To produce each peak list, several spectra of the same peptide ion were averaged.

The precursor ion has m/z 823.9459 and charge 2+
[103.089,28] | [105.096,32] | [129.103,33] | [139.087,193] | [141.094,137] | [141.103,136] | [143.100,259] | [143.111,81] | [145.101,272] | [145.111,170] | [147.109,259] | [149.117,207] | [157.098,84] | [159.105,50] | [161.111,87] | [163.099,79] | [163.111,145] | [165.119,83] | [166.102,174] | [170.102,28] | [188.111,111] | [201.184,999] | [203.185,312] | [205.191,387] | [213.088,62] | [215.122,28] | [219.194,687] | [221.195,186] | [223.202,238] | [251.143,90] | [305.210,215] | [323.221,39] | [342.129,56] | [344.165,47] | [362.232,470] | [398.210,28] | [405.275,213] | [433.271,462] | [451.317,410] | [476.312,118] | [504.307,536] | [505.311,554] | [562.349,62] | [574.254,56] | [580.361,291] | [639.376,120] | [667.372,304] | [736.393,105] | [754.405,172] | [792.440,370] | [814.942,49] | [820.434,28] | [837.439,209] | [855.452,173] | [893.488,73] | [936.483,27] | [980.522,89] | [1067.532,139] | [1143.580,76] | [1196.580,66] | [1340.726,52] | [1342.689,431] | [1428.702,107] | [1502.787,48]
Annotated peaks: y(1) +K(+304.21) (451.32), y(2) +E (580.36), y(4) +PD (792.44), y(5) +T (893.49), y(6) +S (980.52), y(7) +Y (1143.58), b(1) +(+304.21)-G (362.23), b(2) +A (433.27), b(3) +A (504.31), b(4) +Y (667.37), b(5) +S (754.41), b(6) +T (855.45), b(8) +PD (1067.53), b(9) +E (1196.58), y(2)-H2O (562.35), b(5)-H2O (736.39), b(6)-H2O (837.44), a(2) (405.28), a(3) (476.31), a(4) (639.38), parent-H2O^2 (814.94), int. PDE (342.13), whole tag (305.21)
Proposed sequence: (+304.21)-GAAYSTPDEK(+304.21)
Match confidence: almost certain, 99%
Formula: C58[13C]14H115N17[15N]2O24 | Calculated monoisotopic mass: 1645.8773 Da | Matched intensity: 40% | Source protein: Membrane protein insertase YidC (yidC, P25714) | Protein positions: 220-229 | Species: Escherichia coli | Order not fixed by the main ion series: P7-D8

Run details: Sampled organism(s): Escherichia coli. The peptide ions were fragmented by HCD.